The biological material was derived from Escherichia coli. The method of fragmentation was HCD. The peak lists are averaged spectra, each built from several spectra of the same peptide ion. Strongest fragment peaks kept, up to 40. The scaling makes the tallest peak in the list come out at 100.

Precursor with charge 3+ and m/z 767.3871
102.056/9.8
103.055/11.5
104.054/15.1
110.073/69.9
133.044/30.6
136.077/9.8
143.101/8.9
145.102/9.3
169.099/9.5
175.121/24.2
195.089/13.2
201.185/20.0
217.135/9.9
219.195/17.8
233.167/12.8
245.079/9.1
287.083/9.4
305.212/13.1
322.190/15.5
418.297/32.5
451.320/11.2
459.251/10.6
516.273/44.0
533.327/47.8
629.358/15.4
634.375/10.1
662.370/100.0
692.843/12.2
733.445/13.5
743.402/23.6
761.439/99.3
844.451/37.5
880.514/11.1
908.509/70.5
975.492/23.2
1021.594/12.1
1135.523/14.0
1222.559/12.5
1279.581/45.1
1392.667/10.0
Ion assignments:
175.12: y1 +R
322.19: y2 +F
459.25: y3 +H
516.27: y4 +G
629.36: y5 +I
743.40: y6 +N
844.45: y7 +T
975.49: y8 +M
1135.52: y9 +C[Carbamidomethyl]
1222.56: y10 +S
1279.58: y11 +G
1392.67: y12 +I
418.30: b1 +[iTRAQ8plex]-I
533.33: b2 +D
662.37: b3 +E
761.44: b4 +V
908.51: b5 +F
1021.59: b6 +I
634.38: a3
733.45: a4
880.51: a5
195.09: internal GH
245.08: internal DE
102.06: E immonium
104.05: M immonium
110.07: H immonium
133.04: C(cam) immonium
305.21: tag ion
Interpretation: [iTRAQ8plex]-IDEVFIGSC[Carbamidomethyl]MTNIGHFR [confident, 99%]
Modified residues: an iTRAQ 8-plex tag on the N-terminus and carbamidomethylation on C9
Elemental formula: C94[13C]7H158N27[15N]O29S2
Cleavages seen: 16 of 16
Protein match: Aconitate hydratase B (acnB, P36683)
Position in protein: 702-718
Species: Escherichia coli
Residues whose order the peaks leave open: none